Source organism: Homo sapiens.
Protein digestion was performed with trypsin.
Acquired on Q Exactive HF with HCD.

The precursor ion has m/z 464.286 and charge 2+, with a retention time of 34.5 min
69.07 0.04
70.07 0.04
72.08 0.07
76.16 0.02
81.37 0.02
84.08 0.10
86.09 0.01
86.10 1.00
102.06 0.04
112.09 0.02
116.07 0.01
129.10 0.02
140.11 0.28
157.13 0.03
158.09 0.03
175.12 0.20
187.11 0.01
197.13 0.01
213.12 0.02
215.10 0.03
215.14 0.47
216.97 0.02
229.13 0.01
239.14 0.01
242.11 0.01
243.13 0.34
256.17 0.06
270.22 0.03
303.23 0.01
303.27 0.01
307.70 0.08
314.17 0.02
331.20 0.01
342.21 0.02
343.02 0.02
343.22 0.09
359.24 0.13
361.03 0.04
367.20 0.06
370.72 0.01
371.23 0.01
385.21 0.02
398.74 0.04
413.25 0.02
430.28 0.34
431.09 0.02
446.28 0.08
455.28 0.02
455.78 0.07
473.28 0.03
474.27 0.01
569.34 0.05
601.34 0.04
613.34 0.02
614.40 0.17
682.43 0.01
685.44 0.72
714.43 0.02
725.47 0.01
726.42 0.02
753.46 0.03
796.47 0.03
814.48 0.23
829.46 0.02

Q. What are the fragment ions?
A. 175.12 y1; 359.24 y2; 430.28 y3; 614.40 y4; 307.70 y4++; 685.44 y5; 343.22 y5++; 814.48 y6; 243.13 b2; 314.17 b3; 158.09 y1-NH3; 342.21 y2-NH3; 413.25 y3-NH3; 796.47 y6-H2O; 398.74 y6-H2O++; 215.14 a2; 455.28 prec-H2O++; 256.17 internal-AK[+56.0262]; 367.20 internal-EAK[+56.0262]-H2O; 385.21 internal-EAK[+56.0262]; 86.10 imm(L/I); 102.06 imm(E); 112.09 imm(R-NH3)

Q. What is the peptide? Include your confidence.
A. IEAK[+56.0262]AK[+56.0262]R (prob. 0.90)

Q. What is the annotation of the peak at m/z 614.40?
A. m/z 614.40 is y4: the last 4 residues (KAKR), charge 1+.

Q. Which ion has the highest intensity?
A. Identity of m/z 86.10: imm(L/I) - the immonium ion of leucine or isoleucine.

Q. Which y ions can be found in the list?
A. y1, y2, y3, y4, y5 and y6.

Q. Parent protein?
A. Translation initiation factor eIF2B subunit gamma (EIF2B3, Q9NR50), residues 432 to 438.